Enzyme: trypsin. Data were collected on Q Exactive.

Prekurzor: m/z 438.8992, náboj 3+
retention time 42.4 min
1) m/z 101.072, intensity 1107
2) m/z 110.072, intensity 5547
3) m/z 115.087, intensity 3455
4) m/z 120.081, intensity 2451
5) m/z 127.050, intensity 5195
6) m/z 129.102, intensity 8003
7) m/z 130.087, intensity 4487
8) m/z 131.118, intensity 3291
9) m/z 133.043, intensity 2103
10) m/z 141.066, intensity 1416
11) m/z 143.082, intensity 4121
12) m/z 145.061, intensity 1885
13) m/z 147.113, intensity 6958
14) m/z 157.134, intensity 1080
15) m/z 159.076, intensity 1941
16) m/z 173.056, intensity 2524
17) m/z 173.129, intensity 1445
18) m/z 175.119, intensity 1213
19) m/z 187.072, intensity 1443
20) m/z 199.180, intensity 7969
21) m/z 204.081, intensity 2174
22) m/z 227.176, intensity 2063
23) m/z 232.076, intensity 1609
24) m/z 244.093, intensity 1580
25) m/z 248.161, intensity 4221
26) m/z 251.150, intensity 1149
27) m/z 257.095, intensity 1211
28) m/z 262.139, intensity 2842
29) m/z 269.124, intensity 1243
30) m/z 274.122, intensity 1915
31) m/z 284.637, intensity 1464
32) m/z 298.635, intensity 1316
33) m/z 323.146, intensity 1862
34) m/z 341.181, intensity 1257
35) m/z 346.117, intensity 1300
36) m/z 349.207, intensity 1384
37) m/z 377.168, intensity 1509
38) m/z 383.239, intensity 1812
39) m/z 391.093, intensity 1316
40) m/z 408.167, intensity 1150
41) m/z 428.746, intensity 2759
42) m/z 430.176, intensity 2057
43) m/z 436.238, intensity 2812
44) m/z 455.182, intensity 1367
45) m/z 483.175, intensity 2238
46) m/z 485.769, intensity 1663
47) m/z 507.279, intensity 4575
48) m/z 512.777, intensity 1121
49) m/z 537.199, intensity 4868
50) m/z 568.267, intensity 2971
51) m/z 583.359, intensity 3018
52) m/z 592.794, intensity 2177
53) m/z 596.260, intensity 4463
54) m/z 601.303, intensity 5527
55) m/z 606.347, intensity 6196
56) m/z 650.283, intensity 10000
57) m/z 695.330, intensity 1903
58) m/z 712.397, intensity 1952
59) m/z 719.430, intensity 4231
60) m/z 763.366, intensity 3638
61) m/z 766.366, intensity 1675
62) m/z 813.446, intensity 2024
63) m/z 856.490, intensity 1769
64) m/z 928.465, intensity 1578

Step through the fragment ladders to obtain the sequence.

Neutral precursor mass: 1313.676 Da, from m/z 438.8992 at charge 3+.

For the y series, read from the C-terminus and start from water plus a proton (19.018):
y1 147.113: +128.095 = K
y2 248.161: +101.048 = T
y3 349.207: +101.046 = T
y4 436.238: +87.031 = S
y5 507.279: +71.041 = A
y6 606.347: +99.068 = V
y7 719.430: +113.083 = L/I
y8 856.490: +137.060 = H
Delta mass, final y ion to intact peptide (MH+): 458.19 = a gap that this step does not resolve

For the b series, read from the N-terminus and start from a proton (1.007):
b2 274.122: +273.115 = a mass that would fit C(+57.02) + L/I, or S + W
b(n) 596.260: +322.138 = a gap that this step does not resolve

b 274.122 plus y 856.490 differs from the neutral mass plus two protons by 185.08 = a mass that would fit A + N, or G + Q

That gives [273.115 Da][185.08 Da]HLVASTTK; these steps do not settle the rest. Mass does not tell L from I, so L stands for either.

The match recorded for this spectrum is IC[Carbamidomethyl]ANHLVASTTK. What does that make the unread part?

IC[Carbamidomethyl] accounts for the 273.115 gap (calc. 273.115).
AN accounts for the 185.08 gap (calc. 185.080).
Calculated mass 1313.676 Da; observed 1313.676 Da.

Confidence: 99%
Matched peaks: 129.10 y1-H2O; 147.11 y1; 606.35 y6; 110.07 immonium H; 601.30 y11++; 507.28 y5; 130.09 y1-NH3; 596.26 b5; 719.43 y7; 248.16 y2; 568.27 a5; 436.24 y4; 428.75 y8++; 483.18 internal C[Carbamidomethyl]ANH; 592.79 y11-NH3++; 133.04 immonium C(cam); 274.12 b2; 323.15 internal ANH; 856.49 y8; 485.77 y9++; 349.21 y3; 298.64 b5++; 346.12 internal C[Carbamidomethyl]AN; 512.78 y10-NH3++